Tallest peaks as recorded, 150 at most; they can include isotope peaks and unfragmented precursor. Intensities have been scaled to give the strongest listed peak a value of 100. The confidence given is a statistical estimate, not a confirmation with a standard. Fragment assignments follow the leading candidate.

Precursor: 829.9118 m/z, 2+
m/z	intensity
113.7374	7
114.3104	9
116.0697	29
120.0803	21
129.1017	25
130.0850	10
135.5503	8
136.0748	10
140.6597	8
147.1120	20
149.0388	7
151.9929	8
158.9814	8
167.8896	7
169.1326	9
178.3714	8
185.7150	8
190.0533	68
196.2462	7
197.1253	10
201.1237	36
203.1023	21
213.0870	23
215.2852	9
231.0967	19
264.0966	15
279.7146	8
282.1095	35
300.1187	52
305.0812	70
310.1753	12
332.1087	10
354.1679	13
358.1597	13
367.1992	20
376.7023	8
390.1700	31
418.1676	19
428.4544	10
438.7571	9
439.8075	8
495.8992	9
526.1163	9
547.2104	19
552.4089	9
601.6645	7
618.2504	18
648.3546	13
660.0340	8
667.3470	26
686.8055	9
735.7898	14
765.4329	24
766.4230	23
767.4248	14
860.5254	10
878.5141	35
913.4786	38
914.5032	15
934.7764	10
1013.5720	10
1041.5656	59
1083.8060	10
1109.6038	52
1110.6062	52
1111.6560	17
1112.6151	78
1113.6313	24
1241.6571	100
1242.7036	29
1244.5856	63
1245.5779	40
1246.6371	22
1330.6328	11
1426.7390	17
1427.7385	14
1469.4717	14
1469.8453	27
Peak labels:
- y1+, 147.1120
- y2+, 310.1753
- y3+, 367.1992
- y6+, 765.4329
- y7+, 878.5141
- y8+, 1041.5656
- y9+, 1112.6151
- y10+, 1241.6571
- b1+, 190.0533
- b2+, 305.0812
- b3+, 418.1676
- b4+, 547.2104
- b5+, 618.2504
- y1-H2O+, 129.1017
- y1-NH3+, 130.0850
- b3-CH4SO+, 354.1679
- a3+, 390.1700
- int DIE, 358.1597
- immonium Y, 136.0748
Match: [+42.0106]-M[+15.9949]DIEAYLERIGYK, probability 99%
Mods: acetylation on the N-terminus and oxidation on M1
Mass error: +4.1 ppm
From protein: Arylamine N-acetyltransferase 1 (NAT1, P18440)
Taxon: Homo sapiens
Precursor neutral mass: 1657.809 Da
Order taken from the database: E8-I10

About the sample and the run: The biological source of the sample is Homo sapiens. Protease used: trypsin. The peptide ions were fragmented by HCD.